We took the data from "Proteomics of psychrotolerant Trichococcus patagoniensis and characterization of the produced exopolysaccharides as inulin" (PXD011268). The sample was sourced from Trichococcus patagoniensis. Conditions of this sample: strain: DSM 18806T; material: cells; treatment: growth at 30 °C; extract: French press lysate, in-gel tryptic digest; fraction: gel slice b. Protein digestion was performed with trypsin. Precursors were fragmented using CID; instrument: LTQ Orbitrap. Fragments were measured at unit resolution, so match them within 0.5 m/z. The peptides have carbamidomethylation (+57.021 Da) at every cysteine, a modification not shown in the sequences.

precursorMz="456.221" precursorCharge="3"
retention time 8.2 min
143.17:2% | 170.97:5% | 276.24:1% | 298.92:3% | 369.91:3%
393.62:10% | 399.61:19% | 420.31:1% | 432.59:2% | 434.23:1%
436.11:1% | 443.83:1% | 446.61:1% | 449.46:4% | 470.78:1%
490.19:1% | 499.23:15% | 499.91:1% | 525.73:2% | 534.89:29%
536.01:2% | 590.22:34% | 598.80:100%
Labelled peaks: y9 2+ = 499.23, y10 2+ = 534.89, y11 2+ = 598.80, y11 3+ = 399.61, b2 = 170.97, b4 = 369.91, y10-H2O 2+ = 525.73, y11-H2O 3+ = 393.62, y11-NH3 2+ or y11-H2O 2+ = 590.22
Candidate sequences:
1. AVQAGTSHYM[Oxidation]GTK | fairly high, 90%
PTMs: oxidation on M10
Source protein: Proline--tRNA ligase (proS, A0A2T5I971)
Location: 218-230
Precursor neutral mass: 1365.641 Da
Order not shown by the fragments: A1-V2, G5-K13